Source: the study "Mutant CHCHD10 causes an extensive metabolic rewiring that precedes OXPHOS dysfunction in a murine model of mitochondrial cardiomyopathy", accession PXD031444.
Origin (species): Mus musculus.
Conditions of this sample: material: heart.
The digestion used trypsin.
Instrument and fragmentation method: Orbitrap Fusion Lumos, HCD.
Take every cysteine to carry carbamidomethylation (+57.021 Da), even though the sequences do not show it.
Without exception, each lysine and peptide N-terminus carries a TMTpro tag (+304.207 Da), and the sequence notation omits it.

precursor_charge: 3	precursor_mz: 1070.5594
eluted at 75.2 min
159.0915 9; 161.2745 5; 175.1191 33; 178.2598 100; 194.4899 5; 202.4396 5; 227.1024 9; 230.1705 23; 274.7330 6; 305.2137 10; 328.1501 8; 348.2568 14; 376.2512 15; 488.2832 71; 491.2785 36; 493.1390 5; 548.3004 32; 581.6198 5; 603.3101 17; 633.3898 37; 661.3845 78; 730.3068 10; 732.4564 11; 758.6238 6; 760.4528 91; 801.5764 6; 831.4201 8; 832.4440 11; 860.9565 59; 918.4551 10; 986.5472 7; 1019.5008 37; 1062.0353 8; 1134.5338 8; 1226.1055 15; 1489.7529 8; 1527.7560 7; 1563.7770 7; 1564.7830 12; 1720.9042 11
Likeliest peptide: ADGIVPETWTDGPKDTSVEDALER (confidence 0.99)
Mass error: +5.6 ppm | From protein: Large ribosomal subunit protein uL24m (Mrpl24, Q9CQ06) | Taxon: Mus musculus | Observed mass: 3208.656 Da
Fragment ions:
* 159.0915 = imm W
* 175.1191 = y1
* 227.1024 = internal-PE
* 305.2137 = whole tag
* 328.1501 = internal-PET
* 348.2568 = a1
* 376.2512 = b1
* 488.2832 = y4
* 491.2785 = b2
* 548.3004 = b3
* 603.3101 = y5
* 633.3898 = a4
* 661.3845 = b4
* 730.3068 = internal-PETWTD
* 732.4564 = a5
* 760.4528 = b5
* 831.4201 = y7
* 832.4440 = y12(2+)
* 860.9565 = y13(2+)
* 918.4551 = y8
* 986.5472 = b7
* 1019.5008 = y9
* 1062.0353 = y16(2+)
* 1134.5338 = y10
* 1489.7529 = b11
* 1720.9042 = y13